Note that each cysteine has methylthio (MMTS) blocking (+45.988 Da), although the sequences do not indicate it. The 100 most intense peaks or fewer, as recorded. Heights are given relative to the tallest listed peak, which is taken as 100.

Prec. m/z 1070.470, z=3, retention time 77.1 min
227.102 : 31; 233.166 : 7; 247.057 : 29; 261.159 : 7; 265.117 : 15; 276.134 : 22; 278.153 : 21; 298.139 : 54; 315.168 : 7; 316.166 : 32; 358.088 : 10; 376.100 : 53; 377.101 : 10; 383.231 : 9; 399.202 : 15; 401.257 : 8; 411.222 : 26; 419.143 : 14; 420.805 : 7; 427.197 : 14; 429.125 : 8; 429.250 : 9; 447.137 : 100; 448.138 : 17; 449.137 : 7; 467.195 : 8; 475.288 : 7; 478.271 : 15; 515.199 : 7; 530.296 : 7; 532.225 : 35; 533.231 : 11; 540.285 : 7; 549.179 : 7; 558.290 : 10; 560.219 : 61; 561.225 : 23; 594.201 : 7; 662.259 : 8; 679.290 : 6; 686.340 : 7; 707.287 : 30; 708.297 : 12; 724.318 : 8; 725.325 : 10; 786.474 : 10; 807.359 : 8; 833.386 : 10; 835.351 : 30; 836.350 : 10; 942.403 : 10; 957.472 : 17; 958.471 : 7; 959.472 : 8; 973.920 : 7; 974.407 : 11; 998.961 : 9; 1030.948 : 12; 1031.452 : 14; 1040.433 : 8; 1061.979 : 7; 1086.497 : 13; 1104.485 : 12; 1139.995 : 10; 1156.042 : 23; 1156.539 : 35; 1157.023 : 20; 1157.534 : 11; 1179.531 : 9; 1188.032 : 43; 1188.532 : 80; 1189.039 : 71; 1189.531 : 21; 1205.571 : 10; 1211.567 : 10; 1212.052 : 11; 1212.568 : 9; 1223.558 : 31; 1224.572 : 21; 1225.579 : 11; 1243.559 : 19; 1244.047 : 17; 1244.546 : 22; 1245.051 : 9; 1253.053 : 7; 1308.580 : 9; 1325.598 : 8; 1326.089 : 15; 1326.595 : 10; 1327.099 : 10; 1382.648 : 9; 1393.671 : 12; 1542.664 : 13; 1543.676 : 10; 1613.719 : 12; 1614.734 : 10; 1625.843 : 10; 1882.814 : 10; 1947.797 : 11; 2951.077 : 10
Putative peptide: CPEALFQPAFLGM[+15.9949]EACGIHETTYNSIMK, 0.99
PTMs: oxidation on M13
Bond coverage: 15 of 27
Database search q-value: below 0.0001
Annotated peaks: 227.10 PE internal, 233.17 LF-CO internal, 247.06 b2, 261.16 LF internal, 265.12 TY internal, 276.13 FQ internal, 278.15 y2, 298.14 PEA internal, 315.17 NSI internal, 316.17 PAF internal, 358.09 b3-H2O, 376.10 b3, 377.10 b3 M+1, 411.22 PEAL internal, 419.14 a4, 429.13 b4-H2O, 429.25 PAFL internal, 447.14 b4, 448.14 b4 M+1, 449.14 b4 M+2, 478.27 y4, 532.23 a5, 533.23 a5 M+1, 558.29 PEALF internal, 560.22 b5, 561.23 b5 M+1, 679.29 a6, 707.29 b6, 708.30 b6 M+1, 807.36 y14^2+, 835.35 b7, 836.35 b7 M+1, 957.47 y8, 958.47 y8 M+1, 959.47 y8 M+2, 973.92 y17^2+, 1086.50 y9, 1179.53 y21-NH3^2+, 1188.03 y21^2+, 1188.53 y21^2+ M+1, 1189.04 y21^2+ M+2, 1189.53 y21^2+ M+3, 1205.57 y10-H2O, 1223.56 y10, 1224.57 y10 M+1, 1225.58 y10 M+2, 1243.56 y22-NH3^2+, 1325.60 y23^2+, 1326.09 y23^2+ M+1, 1326.60 y23^2+ M+2, 1327.10 y23^2+ M+3, 1393.67 y12, 1542.66 y13, 1543.68 y13 M+1, 1613.72 y14, 1614.73 y14 M+1, 1882.81 y17-CH4SO

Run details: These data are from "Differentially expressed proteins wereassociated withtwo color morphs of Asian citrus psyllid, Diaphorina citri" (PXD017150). The sample was sourced from Diaphorina citri. Peptides were produced with trypsin as the protease. Acquisition was done on Q Exactive.